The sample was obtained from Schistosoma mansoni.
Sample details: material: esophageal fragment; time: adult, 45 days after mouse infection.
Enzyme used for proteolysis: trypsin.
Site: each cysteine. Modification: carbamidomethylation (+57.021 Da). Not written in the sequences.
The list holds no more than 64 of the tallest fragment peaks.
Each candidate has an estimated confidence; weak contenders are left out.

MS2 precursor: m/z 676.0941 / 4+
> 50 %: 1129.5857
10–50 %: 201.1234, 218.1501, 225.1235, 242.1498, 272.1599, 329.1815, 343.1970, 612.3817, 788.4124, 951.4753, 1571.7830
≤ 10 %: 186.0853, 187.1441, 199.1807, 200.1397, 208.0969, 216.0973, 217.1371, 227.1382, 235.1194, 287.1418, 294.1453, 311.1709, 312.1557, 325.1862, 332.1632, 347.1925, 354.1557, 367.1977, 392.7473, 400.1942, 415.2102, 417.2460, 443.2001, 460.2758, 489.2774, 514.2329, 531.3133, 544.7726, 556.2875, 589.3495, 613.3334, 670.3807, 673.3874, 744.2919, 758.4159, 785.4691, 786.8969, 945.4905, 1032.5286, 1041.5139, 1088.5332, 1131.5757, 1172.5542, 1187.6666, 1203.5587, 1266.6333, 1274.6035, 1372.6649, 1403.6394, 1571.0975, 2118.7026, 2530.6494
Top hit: IQSLMANADKLLEADHYDAAAIEAK (99%)
Theoretical neutral mass: 2700.3429 Da | Explained intensity: 43% | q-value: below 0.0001 | Protein: Spectrin alpha chain (A0A5K4F8H0) | Taxon: Schistosoma mansoni | Neutral mass: 2700.347 Da | Residues whose order the peaks leave open: I1-Q2, L4-L12, A24-K25
Matched peaks: 218.1501 (y2), 347.1925 (y3), 460.2758 (y4), 531.3133 (y5), 673.3874 (y7), 788.4124 (y8), 951.4753 (y9), 1088.5332 (y10), 544.7726 (y10++), 1203.5587 (y11), 1274.6035 (y12), 1403.6394 (y13), 242.1498 (b2), 329.1815 (b3), 200.1397 (y2-H2O), 201.1234 (y2-NH3), 225.1235 (b2-NH3), 311.1709 (b3-H2O), 312.1557 (b3-NH3), 186.0853 (internal AN), 216.0973 (internal QS), 332.1632 (internal SLM)
Apparently also in the isolation window: SALAIASFHPSCPVVAIMR, charge 3, m/z 676.36; its peaks: 272.1599 (b3), 343.1970 (b4), 589.3495 (y5), 785.4691 (y7), 1032.5286 (y9), 1129.5857 (y10), 1571.7830 (y14)